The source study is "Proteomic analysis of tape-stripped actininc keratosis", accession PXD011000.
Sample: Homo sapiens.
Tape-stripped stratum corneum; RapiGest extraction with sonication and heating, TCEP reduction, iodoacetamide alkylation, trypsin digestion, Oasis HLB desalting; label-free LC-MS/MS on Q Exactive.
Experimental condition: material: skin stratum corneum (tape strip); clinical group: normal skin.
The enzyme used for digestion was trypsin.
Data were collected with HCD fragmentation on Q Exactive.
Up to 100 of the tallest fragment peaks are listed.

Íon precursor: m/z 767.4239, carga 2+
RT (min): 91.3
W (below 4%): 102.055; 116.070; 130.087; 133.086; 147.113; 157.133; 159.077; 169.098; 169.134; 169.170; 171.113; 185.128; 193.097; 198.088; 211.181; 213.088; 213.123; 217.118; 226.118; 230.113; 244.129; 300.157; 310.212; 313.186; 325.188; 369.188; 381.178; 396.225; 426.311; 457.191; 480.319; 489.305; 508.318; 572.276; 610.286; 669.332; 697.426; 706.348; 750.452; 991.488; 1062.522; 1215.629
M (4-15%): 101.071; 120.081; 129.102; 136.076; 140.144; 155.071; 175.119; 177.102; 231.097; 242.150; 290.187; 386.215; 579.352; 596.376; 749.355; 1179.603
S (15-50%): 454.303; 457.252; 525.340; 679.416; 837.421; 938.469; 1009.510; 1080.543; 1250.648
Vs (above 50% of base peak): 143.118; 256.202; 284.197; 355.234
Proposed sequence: (cam)-LLAVAATAPPDAPNR
Estimated confidence: 90%
Chemical formula: C67H112N20O21; Explained intensity: 85%; Bond coverage: 12 of 14; Source protein: Vinculin (VCL, P18206); Position in protein: 608-622; Protein's organism: Homo sapiens
Peak identities: 355.234: b3 | 256.202: a2 | 143.118: a1 | 284.197: b2 | 457.252: y4 | 454.303: b4 | 1080.543: y11 | 525.340: b5 | 1250.648: y13 | 1009.510: y10 | 938.469: y9 | 837.421: y8 | 679.416: b7-H2O | 1179.603: y12 | 386.215: y3 | 175.119: y1 | 242.150: internal-AVA | 749.355: y7-NH3 | 596.376: b6 | 669.332: y6 | 244.129: internal-AAT | 572.276: y5 | 171.113: b1 | 381.178: internal-APPD | 697.426: b7 | 369.188: y3-NH3 | 750.452: b8-H2O | 213.088: internal-PD | 226.118: internal-AAT-H2O | 991.488: y10-H2O | 426.311: a4 | 313.186: internal-AVAA | 169.098: internal-AP | 185.128: internal-LA | 157.133: internal-LA-CO